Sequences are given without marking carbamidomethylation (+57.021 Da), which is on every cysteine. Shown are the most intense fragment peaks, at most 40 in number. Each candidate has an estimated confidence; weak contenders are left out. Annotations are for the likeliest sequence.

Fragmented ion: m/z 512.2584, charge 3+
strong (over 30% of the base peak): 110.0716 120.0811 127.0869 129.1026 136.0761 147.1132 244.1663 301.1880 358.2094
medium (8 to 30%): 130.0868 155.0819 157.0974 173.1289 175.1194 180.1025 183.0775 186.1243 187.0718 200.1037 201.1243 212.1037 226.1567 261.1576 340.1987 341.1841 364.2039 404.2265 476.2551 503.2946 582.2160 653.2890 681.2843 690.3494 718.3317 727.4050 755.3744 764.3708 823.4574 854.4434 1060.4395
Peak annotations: 147.1132 = y1, 244.1663 = y2, 476.2551 = y4, 690.3494 = y6, 155.0819 = b2, 129.1026 = y1-H2O, 130.0868 = y1-NH3, 226.1567 = y2-H2O, 127.0869 = a2, 136.0761 = Y immonium
Interpretation: GPNVKGEYDVTMPK
Conf.: probable, 90%
Could also be: none
Monoisotopic mass: 1533.7497 Da
Intensity explained: 42%
Backbone bonds with an ion: 5 of 13
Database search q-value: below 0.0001

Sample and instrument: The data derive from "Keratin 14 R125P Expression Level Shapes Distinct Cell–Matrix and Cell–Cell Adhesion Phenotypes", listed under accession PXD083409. In terms of species, the sample is from Homo sapiens. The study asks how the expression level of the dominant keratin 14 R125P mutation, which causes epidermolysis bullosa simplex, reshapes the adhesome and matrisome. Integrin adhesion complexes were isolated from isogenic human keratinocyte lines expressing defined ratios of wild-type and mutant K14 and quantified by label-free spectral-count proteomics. Proteins were subjected to digestion with trypsin. Data acquired on Q Exactive HF.